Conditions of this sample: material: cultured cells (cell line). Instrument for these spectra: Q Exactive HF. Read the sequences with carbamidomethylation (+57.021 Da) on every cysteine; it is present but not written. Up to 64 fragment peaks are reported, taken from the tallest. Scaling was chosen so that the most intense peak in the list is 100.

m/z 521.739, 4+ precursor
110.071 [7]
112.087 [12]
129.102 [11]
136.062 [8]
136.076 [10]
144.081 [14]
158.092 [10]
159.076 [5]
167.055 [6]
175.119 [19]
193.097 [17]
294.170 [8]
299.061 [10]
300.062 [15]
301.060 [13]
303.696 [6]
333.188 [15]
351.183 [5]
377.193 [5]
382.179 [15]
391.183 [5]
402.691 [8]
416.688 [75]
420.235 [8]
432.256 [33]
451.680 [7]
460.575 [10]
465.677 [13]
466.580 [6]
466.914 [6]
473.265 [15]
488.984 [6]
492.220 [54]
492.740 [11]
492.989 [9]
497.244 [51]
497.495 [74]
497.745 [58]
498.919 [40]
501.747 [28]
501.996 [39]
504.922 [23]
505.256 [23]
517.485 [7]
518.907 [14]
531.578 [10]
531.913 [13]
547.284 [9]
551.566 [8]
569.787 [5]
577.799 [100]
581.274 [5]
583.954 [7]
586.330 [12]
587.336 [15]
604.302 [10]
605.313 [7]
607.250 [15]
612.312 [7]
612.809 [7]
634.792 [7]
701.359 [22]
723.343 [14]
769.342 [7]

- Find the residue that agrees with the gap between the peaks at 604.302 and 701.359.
  A residue mass of 97.053, that of proline (P), matches the observed gap of 97.057.

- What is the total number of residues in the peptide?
  Peptide length = 18 residues.

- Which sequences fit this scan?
  GYRDDRS(ph)PAREPGDVSAR, very high, 99%

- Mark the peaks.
  112.087 [imm(R-17)], 136.076 [imm(Y)], 158.092 [y1-17], 159.076 [internal-SA], 175.119 [y1], 193.097 [a2], 333.188 [y3], 351.183 [y7^2+], 377.193 [b3], 382.179 [b6^2+], 416.688 [b7-98^2+], 432.256 [y4], 465.677 [b7^2+], 492.220 [b4], 497.244 [precursor-98^4+], 497.495 [precursor-98^4+ M+1], 497.745 [precursor-98^4+ M+2], 517.485 [precursor-17^4+], 531.578 [y14^3+], 531.913 [y14^3+ M+1], 547.284 [y5], 551.566 [b14^3+], 577.799 [y11^2+], 604.302 [y6], 605.313 [y6 M+1], 607.250 [b5], 612.312 [y12-98^2+], 612.809 [y12-98^2+ M+1], 701.359 [y7]

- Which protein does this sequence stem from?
  IQCJ-SCHIP1 readthrough transcript protein (IQCJ-SCHIP1, B3KU38), residues 187 to 204 (shared; other genes: 1).

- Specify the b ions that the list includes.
  b3, b4, b5, b6, b7 and b14.

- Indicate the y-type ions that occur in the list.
  y1, y3, y4, y5, y6, y7, y11 and y14.

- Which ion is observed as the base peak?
  The signal at m/z 577.799 is annotated y11^2+: the last 11 residues (PAREPGDVSAR), charge 2+.